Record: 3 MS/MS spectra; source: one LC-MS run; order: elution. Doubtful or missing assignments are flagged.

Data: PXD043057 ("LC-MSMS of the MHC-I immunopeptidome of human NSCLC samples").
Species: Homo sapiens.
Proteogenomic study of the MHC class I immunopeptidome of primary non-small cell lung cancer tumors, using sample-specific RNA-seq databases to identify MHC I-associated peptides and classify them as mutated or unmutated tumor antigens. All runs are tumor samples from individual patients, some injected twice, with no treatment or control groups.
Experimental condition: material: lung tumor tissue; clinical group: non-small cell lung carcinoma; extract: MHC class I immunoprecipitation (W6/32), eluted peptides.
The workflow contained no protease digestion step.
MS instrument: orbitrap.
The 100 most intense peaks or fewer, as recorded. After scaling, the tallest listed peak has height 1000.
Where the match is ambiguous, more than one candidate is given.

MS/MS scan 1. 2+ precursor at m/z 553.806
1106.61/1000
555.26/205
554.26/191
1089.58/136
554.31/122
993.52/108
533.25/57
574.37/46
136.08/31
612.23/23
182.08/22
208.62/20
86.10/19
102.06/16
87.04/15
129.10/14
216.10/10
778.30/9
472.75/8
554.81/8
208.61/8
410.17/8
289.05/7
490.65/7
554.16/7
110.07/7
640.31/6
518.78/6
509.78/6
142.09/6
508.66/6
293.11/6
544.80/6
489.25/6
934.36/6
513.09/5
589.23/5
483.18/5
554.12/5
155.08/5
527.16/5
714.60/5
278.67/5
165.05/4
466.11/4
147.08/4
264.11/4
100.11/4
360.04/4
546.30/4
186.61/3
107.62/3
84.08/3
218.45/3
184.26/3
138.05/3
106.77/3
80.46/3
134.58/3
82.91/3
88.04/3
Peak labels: -
Ranking: none found

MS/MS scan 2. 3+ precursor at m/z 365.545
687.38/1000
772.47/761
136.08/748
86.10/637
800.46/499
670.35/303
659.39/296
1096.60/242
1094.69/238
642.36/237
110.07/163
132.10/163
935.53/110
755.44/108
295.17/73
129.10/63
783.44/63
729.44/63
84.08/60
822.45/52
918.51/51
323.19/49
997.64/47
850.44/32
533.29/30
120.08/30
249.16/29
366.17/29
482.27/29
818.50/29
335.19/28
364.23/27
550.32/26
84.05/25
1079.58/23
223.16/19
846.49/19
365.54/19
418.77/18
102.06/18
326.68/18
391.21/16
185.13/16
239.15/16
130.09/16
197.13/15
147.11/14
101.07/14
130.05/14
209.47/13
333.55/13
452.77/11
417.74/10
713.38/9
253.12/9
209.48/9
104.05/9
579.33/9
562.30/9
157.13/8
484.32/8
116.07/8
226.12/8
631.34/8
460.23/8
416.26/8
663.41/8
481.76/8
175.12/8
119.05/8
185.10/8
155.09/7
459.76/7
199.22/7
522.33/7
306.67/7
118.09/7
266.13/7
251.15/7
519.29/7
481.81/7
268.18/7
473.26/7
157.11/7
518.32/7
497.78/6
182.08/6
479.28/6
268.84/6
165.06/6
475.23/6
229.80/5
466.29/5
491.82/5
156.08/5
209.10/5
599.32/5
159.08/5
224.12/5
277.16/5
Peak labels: 132.10 y1, 295.17 y2, 479.28 b4, 550.32 b5, 687.38 b6, 800.46 b7, 482.27 b8^2+, 277.16 y2-H2O, 268.18 b2-NH3, 533.29 b5-NH3, 670.35 b6-NH3, 335.19 b6-H2O^2+, 783.44 b7-NH3, 473.26 b8-H2O^2+, 522.33 a5, 659.39 a6, 772.47 a7, 209.10 internal-AH, 223.16 internal-HI-CO, 251.15 internal-HI, 266.13 internal-HGA, 84.08 K-NH3 immonium, 86.10 L/I immonium, 110.07 H immonium, 136.08 Y immonium
Ranking:
#1 KRHGAHIYL 90%
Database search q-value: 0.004
Order taken from the database: K1-G4

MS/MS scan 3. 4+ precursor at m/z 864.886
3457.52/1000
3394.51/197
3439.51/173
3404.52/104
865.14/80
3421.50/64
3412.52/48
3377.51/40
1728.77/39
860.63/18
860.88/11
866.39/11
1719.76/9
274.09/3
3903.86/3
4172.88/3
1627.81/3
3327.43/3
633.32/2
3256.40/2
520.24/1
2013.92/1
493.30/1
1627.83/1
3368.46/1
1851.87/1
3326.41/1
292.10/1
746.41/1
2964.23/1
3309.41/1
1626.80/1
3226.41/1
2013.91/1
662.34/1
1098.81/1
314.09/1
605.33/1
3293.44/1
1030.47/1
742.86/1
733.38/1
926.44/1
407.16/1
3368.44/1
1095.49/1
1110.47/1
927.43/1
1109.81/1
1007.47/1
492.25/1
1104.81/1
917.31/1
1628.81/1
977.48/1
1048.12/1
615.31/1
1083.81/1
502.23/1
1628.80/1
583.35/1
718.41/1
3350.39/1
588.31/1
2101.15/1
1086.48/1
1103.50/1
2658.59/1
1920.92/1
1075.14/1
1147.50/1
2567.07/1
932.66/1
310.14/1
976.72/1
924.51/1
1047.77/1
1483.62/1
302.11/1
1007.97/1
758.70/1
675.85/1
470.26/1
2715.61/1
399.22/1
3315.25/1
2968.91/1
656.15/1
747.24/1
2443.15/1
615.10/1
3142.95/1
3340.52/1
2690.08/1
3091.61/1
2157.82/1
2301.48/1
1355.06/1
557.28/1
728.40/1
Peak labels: -
Ranking: unidentified